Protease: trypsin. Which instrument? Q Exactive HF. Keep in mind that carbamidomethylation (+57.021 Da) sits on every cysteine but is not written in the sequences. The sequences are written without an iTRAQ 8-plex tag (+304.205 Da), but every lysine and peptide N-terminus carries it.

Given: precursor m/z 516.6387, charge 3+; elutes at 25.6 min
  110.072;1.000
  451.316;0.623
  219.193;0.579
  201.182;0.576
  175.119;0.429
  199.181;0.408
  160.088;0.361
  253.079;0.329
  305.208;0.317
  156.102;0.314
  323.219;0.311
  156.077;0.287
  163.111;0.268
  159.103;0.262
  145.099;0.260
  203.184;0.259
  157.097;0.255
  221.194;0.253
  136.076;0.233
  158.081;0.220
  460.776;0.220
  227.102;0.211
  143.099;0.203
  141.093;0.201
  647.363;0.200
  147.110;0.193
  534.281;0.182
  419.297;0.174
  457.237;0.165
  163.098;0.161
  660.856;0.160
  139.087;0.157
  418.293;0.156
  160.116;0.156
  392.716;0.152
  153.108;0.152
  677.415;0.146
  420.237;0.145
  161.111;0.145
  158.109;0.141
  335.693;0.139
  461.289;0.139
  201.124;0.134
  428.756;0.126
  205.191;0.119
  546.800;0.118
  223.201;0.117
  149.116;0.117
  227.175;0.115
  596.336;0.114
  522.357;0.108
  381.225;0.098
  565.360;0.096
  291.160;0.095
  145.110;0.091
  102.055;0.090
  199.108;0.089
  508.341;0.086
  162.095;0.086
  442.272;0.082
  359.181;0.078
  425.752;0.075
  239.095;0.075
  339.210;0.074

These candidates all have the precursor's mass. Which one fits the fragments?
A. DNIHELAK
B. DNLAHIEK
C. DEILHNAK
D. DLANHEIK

(A)

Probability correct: 99%
Identified fragments:
imm. E: 102.06
imm. H: 110.07
b4++: 392.72
b1: 420.24
y5-H2O++: 442.27
y1: 451.32
b5++: 457.24
y2: 522.36
b2: 534.28
b3: 647.36